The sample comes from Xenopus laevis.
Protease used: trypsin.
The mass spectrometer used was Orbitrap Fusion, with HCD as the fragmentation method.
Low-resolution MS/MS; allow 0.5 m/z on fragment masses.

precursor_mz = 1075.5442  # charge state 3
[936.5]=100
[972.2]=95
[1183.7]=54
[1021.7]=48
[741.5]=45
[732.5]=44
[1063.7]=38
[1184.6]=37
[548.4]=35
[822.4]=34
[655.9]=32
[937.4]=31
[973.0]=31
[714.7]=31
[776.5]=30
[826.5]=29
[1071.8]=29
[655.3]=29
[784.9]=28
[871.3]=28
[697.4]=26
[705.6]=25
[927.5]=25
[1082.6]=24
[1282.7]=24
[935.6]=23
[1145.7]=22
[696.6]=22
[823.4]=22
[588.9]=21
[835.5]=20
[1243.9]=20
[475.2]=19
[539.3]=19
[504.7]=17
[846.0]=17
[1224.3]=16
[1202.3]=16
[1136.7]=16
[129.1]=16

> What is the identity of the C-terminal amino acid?
Lysine, i.e. K.

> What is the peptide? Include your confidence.
SRQELEQHSVDTASTSDAVTFITFVQSLK
Match probability: 99%
Next best: n/a

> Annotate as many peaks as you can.
b17²⁺ = 936.5 | b18²⁺ = 972.2 | y10 = 1183.7 | b19²⁺ = 1021.7 | b13²⁺ = 741.5 | y10 iso1 = 1184.6 | b9²⁺ = 548.4 | y7 = 822.4 | b15-H2O²⁺ = 826.5 | b20²⁺ = 1071.8 | b11²⁺ = 655.3 | b14²⁺ = 784.9 | b7 or y24³⁺ = 871.3 | b17-H2O²⁺ = 927.5 | y9 = 1082.6 | y11 = 1282.7 | y8 = 935.6 | b21²⁺ = 1145.7 | y7 iso1 = 823.4 | b10-H2O²⁺ = 588.9 | b15²⁺ = 835.5 | y4 = 475.2 | b9-H2O²⁺ = 539.3 | b8²⁺ = 504.7 | b22²⁺ = 1202.3 | b21-H2O²⁺ = 1136.7 | y1-H2O = 129.1